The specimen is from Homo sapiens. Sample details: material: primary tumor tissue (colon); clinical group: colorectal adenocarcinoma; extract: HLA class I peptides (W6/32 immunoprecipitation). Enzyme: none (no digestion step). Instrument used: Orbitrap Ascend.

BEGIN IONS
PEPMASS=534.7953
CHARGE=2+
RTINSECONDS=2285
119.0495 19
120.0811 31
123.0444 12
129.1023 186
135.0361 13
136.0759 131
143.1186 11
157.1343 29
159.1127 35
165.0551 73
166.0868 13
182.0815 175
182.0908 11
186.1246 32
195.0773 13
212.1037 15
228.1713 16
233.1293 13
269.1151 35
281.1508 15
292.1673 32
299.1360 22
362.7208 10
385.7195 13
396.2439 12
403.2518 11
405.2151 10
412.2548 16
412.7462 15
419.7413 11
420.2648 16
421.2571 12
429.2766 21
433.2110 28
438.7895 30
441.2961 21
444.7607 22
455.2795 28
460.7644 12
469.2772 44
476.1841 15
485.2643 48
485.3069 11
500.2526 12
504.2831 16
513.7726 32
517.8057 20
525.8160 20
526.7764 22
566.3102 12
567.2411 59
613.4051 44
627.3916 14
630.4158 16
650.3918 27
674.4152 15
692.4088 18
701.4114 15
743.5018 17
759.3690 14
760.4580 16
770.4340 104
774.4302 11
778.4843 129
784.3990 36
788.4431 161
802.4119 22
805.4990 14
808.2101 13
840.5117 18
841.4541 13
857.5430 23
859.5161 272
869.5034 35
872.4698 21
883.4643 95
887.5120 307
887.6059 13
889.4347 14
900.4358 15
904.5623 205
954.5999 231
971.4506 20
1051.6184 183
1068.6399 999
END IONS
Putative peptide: GKVRPYSVY
Assignment confidence: confident, 99%
Elemental formula: C50H77N13O13; Monoisotopic mass: 1067.5764 Da; Precursor error: -0.3 ppm; Bond coverage: 6 of 8; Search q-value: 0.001; Residues the ladder does not order: G1-K2, P5-Y6
Ions assigned: y1 +Y 182.0815, y2 +V 281.1508, y6 784.3990, y7 +V 883.4643, b2 +GK 186.1246, b4 +VR 441.2961, b6 +PY 701.4114, b7 +S 788.4431, b8 +V 887.5120, b7-H2O 770.4340, b7-H2O^2+ 385.7195, b8-H2O 869.5034, a8 859.5161, Y immonium 136.0759